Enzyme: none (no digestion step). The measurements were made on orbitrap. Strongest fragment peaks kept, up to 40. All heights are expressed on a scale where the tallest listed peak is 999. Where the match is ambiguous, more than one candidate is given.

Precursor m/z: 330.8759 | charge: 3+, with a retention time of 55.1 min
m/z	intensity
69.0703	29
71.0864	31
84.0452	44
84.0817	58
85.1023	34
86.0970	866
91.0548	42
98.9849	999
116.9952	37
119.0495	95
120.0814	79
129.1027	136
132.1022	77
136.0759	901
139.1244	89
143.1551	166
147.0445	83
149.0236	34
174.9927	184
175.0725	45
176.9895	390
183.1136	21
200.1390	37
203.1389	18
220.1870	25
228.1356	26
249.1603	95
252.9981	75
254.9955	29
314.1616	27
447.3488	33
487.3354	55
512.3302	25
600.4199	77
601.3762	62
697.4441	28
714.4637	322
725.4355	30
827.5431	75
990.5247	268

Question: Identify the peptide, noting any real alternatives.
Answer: {"YINIRKAL": "99%"}

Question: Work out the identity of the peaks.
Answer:
y1	132.1022
y2	203.1389
y4	487.3354
y5	600.4199
y6	714.4637
y7	827.5431
a2	249.1603
internal-KA	200.1390
internal-IN	228.1356
internal-NIRK	512.3302
immonium K-NH3	84.0817
immonium L/I	86.0970
immonium Y	136.0759

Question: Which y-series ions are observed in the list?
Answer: y1, y2, y4, y5, y6 and y7.

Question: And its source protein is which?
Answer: ATP-dependent RNA helicase DHX15 (DHX15, O43143), residues 686 to 693.

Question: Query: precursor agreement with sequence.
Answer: Error +3.7 ppm vs. calculated m/z 330.8747.